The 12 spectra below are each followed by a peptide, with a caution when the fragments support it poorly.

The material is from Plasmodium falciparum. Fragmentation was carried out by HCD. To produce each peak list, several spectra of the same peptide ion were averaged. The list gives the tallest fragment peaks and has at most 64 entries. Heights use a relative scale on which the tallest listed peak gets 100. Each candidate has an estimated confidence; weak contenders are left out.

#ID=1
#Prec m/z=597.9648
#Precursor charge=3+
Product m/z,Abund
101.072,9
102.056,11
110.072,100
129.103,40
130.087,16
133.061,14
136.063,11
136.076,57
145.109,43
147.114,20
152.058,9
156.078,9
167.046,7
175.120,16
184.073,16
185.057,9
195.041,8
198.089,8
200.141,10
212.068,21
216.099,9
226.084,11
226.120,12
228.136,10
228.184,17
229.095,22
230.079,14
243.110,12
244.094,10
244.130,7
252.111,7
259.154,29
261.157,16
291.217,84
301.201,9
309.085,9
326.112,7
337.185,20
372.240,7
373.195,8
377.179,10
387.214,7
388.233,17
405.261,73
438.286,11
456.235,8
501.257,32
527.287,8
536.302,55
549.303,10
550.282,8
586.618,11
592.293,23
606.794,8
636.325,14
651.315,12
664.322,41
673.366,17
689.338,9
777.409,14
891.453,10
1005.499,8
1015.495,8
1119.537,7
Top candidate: [iTRAQ4plex]-NQNYLNNNHMNK[iTRAQ4plex] (confidence 99%)
Mods: an iTRAQ 4-plex tag on the N-terminus and an iTRAQ 4-plex tag on K12
Chemical formula: C69[13C]6H118N24[15N]2O23S
Peaks accounted for: 291.217: y(1), 405.261: y(2), 536.302: y(3), 673.366: y(4), 337.185: y(4)++, 1015.495: y(7), 259.154: b(1), 387.214: b(2), 501.257: b(3), 664.322: b(4), 777.409: b(5), 891.453: b(6), 1005.499: b(7), 1119.537: b(8), 388.233: y(2)-NH3, 636.325: a(4), 592.293: precursor-NH3+++, 200.141: int LN-CO, 228.136: int LN, 229.095: int NN, 243.110: int QN, 252.111: int NH, 101.072: imm. Q, 110.072: imm. H, 136.076: imm. Y, 145.109: whole tag

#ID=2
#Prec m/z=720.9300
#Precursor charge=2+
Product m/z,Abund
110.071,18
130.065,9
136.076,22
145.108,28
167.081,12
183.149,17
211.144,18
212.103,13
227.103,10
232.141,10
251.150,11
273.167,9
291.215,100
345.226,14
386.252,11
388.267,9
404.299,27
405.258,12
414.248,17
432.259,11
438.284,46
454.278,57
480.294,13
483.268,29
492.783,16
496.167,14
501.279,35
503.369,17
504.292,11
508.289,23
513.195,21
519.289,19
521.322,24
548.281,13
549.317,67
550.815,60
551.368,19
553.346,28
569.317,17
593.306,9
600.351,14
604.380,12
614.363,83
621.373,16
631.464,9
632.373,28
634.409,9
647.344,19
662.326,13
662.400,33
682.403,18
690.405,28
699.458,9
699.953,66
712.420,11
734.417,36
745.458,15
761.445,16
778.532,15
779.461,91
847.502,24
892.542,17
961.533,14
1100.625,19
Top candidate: [iTRAQ4plex]-QLYLPMLFK[iTRAQ4plex] (confidence 99%)
Mods: an iTRAQ 4-plex tag on the N-terminus and an iTRAQ 4-plex tag on K9
Chemical formula: C65[13C]6H113N13[15N]2O14S
Peaks accounted for: 291.215: y(1), 438.284: y(2), 551.368: y(3), 682.403: y(4), 779.461: y(5), 892.542: y(6), 273.167: b(1), 386.252: b(2), 549.317: b(3), 662.400: b(4), 521.322: a(3), 634.409: a(4), 712.420: precursor-NH3++, 136.076: imm. Y, 145.108: whole tag

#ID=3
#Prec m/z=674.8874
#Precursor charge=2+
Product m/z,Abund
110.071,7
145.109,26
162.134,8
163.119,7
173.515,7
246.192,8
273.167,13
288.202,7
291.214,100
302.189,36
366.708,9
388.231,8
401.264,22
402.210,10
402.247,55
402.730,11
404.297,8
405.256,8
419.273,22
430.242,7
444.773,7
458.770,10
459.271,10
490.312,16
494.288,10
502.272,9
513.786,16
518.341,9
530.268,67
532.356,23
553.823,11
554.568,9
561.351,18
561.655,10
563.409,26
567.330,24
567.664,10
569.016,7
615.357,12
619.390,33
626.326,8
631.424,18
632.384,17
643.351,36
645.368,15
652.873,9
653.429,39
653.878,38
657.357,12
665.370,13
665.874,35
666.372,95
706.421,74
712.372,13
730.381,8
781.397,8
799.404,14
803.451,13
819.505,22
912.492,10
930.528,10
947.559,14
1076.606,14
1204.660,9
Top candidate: [iTRAQ4plex]-QEQLSSIQK[iTRAQ4plex] (confidence 99%)
Mods: an iTRAQ 4-plex tag on the N-terminus and an iTRAQ 4-plex tag on K9
Chemical formula: C52[13C]6H101N15[15N]2O19
Peaks accounted for: 291.214: y(1), 419.273: y(2), 532.356: y(3), 619.390: y(4), 706.421: y(5), 819.505: y(6), 947.559: y(7), 1076.606: y(8), 273.167: b(1), 402.210: b(2), 530.268: b(3), 643.351: b(4), 730.381: b(5), 401.264: y(2)-H2O, 402.247: y(2)-NH3, 626.326: b(4)-NH3, 712.372: b(5)-H2O, 799.404: b(6)-H2O, 912.492: b(7)-H2O, 502.272: a(3), 615.357: a(4), 666.372: precursor-NH3++, 145.109: whole tag

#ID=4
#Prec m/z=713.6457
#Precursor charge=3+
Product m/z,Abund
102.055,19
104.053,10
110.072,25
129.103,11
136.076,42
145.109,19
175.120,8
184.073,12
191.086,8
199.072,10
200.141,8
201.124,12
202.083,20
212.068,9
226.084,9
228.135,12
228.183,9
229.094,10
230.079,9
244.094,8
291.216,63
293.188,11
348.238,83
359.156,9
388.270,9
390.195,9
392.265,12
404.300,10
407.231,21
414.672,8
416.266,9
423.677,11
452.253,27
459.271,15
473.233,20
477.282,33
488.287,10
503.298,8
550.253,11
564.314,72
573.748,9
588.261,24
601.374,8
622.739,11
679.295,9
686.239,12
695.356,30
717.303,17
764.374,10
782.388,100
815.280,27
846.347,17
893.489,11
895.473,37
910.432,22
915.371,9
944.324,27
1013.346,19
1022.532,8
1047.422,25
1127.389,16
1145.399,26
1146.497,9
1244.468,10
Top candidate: [iTRAQ4plex]-NMT[Phospho]DEESNVISMSEGK[iTRAQ4plex] (confidence 99%)
Mods: an iTRAQ 4-plex tag on the N-terminus, phosphorylation on T3 and an iTRAQ 4-plex tag on K16
Chemical formula: C77[13C]6H140N21[15N]2O36PS2
Peaks accounted for: 291.216: y(1), 348.238: y(2), 477.282: y(3), 564.314: y(4), 695.356: y(5), 782.388: y(6), 895.473: y(7), 390.195: b(2), 686.239: b(4), 815.280: b(5), 944.324: b(6), 1145.399: b(8), 1244.468: b(9), 459.271: y(3)-H2O, 764.374: y(6)-H2O, 473.233: b(3)-H3PO4, 588.261: b(4)-H3PO4, 717.303: b(5)-H3PO4, 846.347: b(6)-H3PO4, 1013.346: b(7)-H2O, 1047.422: b(8)-H3PO4, 1127.389: b(8)-H2O, 1146.497: b(9)-H3PO4, 184.073: int SN-H2O, 201.124: int IS, 202.083: int SN, 102.055: imm. E, 104.053: imm. M, 145.109: whole tag

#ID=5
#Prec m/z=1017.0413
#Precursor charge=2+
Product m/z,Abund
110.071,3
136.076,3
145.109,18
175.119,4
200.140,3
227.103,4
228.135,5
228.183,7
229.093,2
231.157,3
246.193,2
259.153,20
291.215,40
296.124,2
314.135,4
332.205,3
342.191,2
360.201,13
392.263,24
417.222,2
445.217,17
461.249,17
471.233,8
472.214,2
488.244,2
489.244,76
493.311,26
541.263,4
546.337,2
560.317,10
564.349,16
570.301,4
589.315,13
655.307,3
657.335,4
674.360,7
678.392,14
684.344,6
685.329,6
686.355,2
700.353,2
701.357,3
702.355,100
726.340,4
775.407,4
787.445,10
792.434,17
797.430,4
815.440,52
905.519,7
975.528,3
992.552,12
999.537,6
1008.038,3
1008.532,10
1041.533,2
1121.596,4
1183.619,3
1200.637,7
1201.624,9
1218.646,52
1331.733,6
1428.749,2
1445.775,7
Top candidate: [iTRAQ4plex]-NTEVNLPESLNNATTK[iTRAQ4plex] (confidence 99%)
Mods: an iTRAQ 4-plex tag on the N-terminus and an iTRAQ 4-plex tag on K16
Chemical formula: C80[13C]6H145N23[15N]2O31
Peaks accounted for: 291.215: y(1), 392.263: y(2), 493.311: y(3), 564.349: y(4), 678.392: y(5), 792.434: y(6), 905.519: y(7), 992.552: y(8), 1121.596: y(9), 1218.646: y(10), 1331.733: y(11), 1445.775: y(12), 259.153: b(1), 360.201: b(2), 489.244: b(3), 702.355: b(5), 815.440: b(6), 1041.533: b(8), 546.337: y(4)-H2O, 775.407: y(6)-NH3, 975.528: y(8)-NH3, 1200.637: y(10)-H2O, 1201.624: y(10)-NH3, 1428.749: y(12)-NH3, 342.191: b(2)-H2O, 471.233: b(3)-H2O, 472.214: b(3)-NH3, 570.301: b(4)-H2O, 684.344: b(5)-H2O, 685.329: b(5)-NH3, 797.430: b(6)-H2O, 231.157: a(1), 332.205: a(2), 461.249: a(3), 674.360: a(5), 787.445: a(6), 1008.038: precursor-H2O++, 1008.532: precursor-NH3++, 200.140: int NL-CO, 227.103: int PE, 228.135: int NL, 229.093: int NN, 296.124: int PES-H2O, 314.135: int PES, 541.263: int PESLN, 655.307: int PESLNN, 145.109: whole tag

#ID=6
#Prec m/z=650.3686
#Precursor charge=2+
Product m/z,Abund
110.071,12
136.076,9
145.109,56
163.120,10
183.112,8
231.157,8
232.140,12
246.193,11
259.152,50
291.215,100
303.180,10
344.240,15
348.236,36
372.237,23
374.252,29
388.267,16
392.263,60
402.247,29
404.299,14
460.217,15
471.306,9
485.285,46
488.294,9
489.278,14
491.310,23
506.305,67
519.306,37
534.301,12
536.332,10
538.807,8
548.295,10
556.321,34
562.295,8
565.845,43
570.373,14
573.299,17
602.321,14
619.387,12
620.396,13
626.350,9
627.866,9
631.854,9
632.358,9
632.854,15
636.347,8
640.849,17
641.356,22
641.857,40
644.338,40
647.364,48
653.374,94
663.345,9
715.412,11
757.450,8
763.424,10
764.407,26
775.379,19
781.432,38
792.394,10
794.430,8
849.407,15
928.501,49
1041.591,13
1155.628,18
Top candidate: [iTRAQ4plex]-NIFQFNTK[iTRAQ4plex] (confidence 99%)
Mods: an iTRAQ 4-plex tag on the N-terminus and an iTRAQ 4-plex tag on K8
Chemical formula: C55[13C]6H94N14[15N]2O15
Peaks accounted for: 291.215: y(1), 392.263: y(2), 506.305: y(3), 653.374: y(4), 781.432: y(5), 928.501: y(6), 1041.591: y(7), 259.152: b(1), 372.237: b(2), 519.306: b(3), 647.364: b(4), 794.430: b(5), 374.252: y(2)-H2O, 488.294: y(3)-H2O, 489.278: y(3)-NH3, 636.347: y(4)-NH3, 763.424: y(5)-H2O, 764.407: y(5)-NH3, 231.157: a(1), 344.240: a(2), 491.310: a(3), 641.857: precursor-NH3++, 145.109: whole tag

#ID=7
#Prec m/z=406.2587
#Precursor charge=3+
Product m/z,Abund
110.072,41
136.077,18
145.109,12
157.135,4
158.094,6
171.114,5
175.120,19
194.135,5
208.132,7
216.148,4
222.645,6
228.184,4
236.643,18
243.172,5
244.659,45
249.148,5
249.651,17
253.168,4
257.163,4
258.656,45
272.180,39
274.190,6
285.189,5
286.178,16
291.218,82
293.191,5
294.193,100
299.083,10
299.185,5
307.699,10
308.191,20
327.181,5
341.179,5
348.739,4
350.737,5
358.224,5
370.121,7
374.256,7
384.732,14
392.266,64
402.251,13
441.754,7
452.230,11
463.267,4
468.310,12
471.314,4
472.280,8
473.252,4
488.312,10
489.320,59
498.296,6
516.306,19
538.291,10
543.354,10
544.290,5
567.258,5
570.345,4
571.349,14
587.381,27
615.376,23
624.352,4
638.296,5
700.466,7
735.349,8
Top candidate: [iTRAQ4plex]-RNTVIPTK[iTRAQ4plex] (confidence 99%)
Mods: an iTRAQ 4-plex tag on the N-terminus and an iTRAQ 4-plex tag on K8
Chemical formula: C48[13C]6H97N15[15N]2O14
Peaks accounted for: 291.218: y(1), 392.266: y(2), 489.320: y(3), 208.132: b(2)++, 516.306: b(3), 258.656: b(3)++, 615.376: b(4), 308.191: b(4)++, 274.190: y(1)-NH3, 374.256: y(2)-H2O, 471.314: y(3)-H2O, 293.191: y(4)-NH3++, 498.296: b(3)-H2O, 249.651: b(3)-H2O++, 299.185: b(4)-H2O++, 488.312: a(3), 587.381: a(4), 145.109: whole tag

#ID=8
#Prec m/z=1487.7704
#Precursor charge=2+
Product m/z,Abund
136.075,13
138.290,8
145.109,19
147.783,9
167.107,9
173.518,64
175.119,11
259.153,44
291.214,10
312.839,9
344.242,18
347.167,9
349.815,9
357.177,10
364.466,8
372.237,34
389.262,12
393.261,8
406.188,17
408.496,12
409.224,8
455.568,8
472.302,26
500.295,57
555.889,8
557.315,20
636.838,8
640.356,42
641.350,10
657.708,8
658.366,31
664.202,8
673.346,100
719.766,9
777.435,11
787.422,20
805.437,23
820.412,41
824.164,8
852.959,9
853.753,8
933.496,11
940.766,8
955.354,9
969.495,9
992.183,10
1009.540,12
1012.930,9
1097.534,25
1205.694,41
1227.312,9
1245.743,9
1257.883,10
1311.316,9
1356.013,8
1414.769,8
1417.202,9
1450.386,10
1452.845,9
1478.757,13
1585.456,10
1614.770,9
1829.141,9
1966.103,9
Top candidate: [iTRAQ4plex]-NLQGTFYEIATNASDK[iTRAQ4plex]IFPGLAC[Carbamidomethyl]R (confidence 99%)
Mods: an iTRAQ 4-plex tag on the N-terminus, an iTRAQ 4-plex tag on K16 and carbamidomethylation on C23
Chemical formula: C127[13C]6H208N34[15N]2O39S
Peaks accounted for: 175.119: y(1), 406.188: y(3), 673.346: y(6), 820.412: y(7), 933.496: y(8), 1205.694: y(9), 259.153: b(1), 372.237: b(2), 500.295: b(3), 557.315: b(4), 658.366: b(5), 805.437: b(6), 1097.534: b(8), 640.356: b(5)-H2O, 787.422: b(6)-H2O, 344.242: a(2), 472.302: a(3), 777.435: a(6), 136.075: imm. Y, 145.109: whole tag, 641.350: b(5)-H2O M+1

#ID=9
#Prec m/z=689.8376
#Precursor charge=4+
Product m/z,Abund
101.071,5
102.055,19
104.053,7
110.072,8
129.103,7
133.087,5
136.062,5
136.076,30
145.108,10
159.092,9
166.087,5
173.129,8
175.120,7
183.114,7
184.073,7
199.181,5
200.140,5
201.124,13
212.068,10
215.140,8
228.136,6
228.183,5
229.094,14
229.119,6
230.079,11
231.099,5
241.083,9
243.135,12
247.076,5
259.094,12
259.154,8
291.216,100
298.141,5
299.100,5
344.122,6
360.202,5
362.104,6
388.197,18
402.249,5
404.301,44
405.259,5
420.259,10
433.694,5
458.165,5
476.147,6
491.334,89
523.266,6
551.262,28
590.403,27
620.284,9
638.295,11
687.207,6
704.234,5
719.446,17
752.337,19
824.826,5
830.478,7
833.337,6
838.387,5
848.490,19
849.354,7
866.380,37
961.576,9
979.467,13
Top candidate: [iTRAQ4plex]-NEYSNNINNNDMDIIEEVSLK[iTRAQ4plex] (confidence 99%)
Mods: an iTRAQ 4-plex tag on the N-terminus and an iTRAQ 4-plex tag on K21
Chemical formula: C110[13C]6H186N30[15N]2O43S
Peaks accounted for: 291.216: y(1), 404.301: y(2), 491.334: y(3), 590.403: y(4), 719.446: y(5), 848.490: y(6), 961.576: y(7), 259.154: b(1), 388.197: b(2), 551.262: b(3), 638.295: b(4), 752.337: b(5), 866.380: b(6), 979.467: b(7), 830.478: y(6)-H2O, 620.284: b(4)-H2O, 849.354: b(6)-NH3, 360.202: a(2), 523.266: a(3), 838.387: a(6), 173.129: int SL-CO, 183.114: int SL-H2O, 200.140: int NI-CO, 201.124: int SL, 215.140: int IE-CO, 228.136: int NI, 229.094: int NN, 229.119: int DI, 230.079: int ND, 231.099: int EE-CO, 241.083: int EE-H2O, 243.135: int IE, 247.076: int DM, 259.094: int EE, 344.122: int NND, 362.104: int DMD, 458.165: int NNND, 476.147: int NDMD, 102.055: imm. E, 104.053: imm. M, 136.076: imm. Y, 145.108: whole tag

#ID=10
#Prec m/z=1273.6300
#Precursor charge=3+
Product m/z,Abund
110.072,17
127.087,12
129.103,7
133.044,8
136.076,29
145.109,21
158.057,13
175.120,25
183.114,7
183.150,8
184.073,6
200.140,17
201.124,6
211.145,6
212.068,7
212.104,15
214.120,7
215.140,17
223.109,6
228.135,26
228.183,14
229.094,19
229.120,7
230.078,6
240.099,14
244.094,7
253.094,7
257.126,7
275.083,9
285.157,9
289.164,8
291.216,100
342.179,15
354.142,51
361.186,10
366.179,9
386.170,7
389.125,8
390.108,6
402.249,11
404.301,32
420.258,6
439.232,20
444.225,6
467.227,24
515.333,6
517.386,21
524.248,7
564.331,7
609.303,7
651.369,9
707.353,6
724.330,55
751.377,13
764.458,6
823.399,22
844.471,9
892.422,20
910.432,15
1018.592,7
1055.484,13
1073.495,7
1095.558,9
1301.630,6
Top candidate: [iTRAQ4plex]-TDTFDVSYINIC[Carbamidomethyl]TLNNINC[Carbamidomethyl]NNGIC[Carbamidomethyl]NNILIK[iTRAQ4plex] (confidence 90%)
Mods: an iTRAQ 4-plex tag on the N-terminus, carbamidomethylation on C12, carbamidomethylation on C19, carbamidomethylation on C24 and an iTRAQ 4-plex tag on K30
Chemical formula: C157[13C]6H264N44[15N]2O53S3
Peaks accounted for: 291.216: y(1), 404.301: y(2), 517.386: y(3), 1018.592: y(7), 361.186: b(2), 609.303: b(4), 724.330: b(5), 823.399: b(6), 910.432: b(7), 1073.495: b(8), 444.225: b(3)-H2O, 892.422: b(7)-H2O, 1055.484: b(8)-H2O, 285.157: int NGI, 342.179: int LNN, 389.125: int NC[Carbamidomethyl]N, 133.044: imm. C(cam), 136.076: imm. Y, 145.109: whole tag

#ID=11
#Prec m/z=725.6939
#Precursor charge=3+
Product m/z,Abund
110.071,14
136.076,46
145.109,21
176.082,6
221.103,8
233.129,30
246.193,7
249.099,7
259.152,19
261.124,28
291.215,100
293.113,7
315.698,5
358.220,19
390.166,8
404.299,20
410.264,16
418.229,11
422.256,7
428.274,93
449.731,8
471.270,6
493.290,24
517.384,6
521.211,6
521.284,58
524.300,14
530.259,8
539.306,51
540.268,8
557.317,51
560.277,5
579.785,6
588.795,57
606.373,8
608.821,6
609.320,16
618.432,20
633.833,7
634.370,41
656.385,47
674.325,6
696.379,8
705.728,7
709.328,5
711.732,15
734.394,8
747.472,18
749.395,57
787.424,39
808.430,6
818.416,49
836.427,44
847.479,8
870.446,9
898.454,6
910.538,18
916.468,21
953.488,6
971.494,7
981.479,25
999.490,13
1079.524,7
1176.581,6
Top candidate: [iTRAQ4plex]-NVYLDSYPYEMVEHK[iTRAQ4plex] (confidence 99%)
Mods: an iTRAQ 4-plex tag on the N-terminus and an iTRAQ 4-plex tag on K15
Chemical formula: C94[13C]6H147N21[15N]2O29S
Peaks accounted for: 291.215: y(1), 428.274: y(2), 557.317: y(3), 656.385: y(4), 787.424: y(5), 916.468: y(6), 1079.524: y(7), 540.268: y(7)++, 1176.581: y(8), 588.795: y(8)++, 259.152: b(1), 358.220: b(2), 521.284: b(3), 634.370: b(4), 749.395: b(5), 836.427: b(6), 999.490: b(7), 410.264: y(2)-H2O, 539.306: y(3)-H2O, 898.454: y(6)-H2O, 449.731: y(6)-H2O++, 579.785: y(8)-H2O++, 818.416: b(6)-H2O, 981.479: b(7)-H2O, 493.290: a(3), 606.373: a(4), 808.430: a(6), 971.494: a(7), 233.129: int YP-CO, 261.124: int YP, 293.113: int YE, 390.166: int PYE, 521.211: int PYEM, 110.071: imm. H, 136.076: imm. Y, 145.109: whole tag

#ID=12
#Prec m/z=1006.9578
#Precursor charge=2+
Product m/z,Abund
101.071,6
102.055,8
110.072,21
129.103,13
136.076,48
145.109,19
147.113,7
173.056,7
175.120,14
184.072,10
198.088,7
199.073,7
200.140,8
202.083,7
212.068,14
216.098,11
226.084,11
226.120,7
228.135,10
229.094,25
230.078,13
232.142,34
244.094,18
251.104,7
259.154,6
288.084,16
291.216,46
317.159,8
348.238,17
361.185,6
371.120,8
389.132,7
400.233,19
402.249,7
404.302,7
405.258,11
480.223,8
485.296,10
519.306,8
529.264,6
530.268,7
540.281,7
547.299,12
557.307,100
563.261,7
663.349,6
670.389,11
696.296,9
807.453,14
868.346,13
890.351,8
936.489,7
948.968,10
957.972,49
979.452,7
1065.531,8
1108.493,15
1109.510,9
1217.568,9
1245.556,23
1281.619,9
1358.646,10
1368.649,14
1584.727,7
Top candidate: [iTRAQ4plex]-SVS[Phospho]FSSEEEHIPVEGR (confidence 80%); else [iTRAQ4plex]-S[Phospho]VSFSSEEEHIPVEGR (confidence 15%)
Peaks accounted for for the leading candidate: 175.120: y(1), 361.185: y(3), 557.307: y(5), 670.389: y(6), 807.453: y(7), 936.489: y(8), 1065.531: y(9), 1281.619: y(11), 1368.649: y(12), 232.142: b(1), 540.281: y(5)-NH3, 1584.727: y(14)-H3PO4, 400.233: b(3)-H3PO4, 547.299: b(4)-H3PO4, 979.452: b(8)-H3PO4, 1108.493: b(9)-H3PO4, 1245.556: b(10)-H3PO4, 1358.646: b(11)-H3PO4, 957.972: precursor-H3PO4++, 102.055: imm. E, 110.072: imm. H, 145.109: whole tag, 1109.510: b(9)-H3PO4 M+1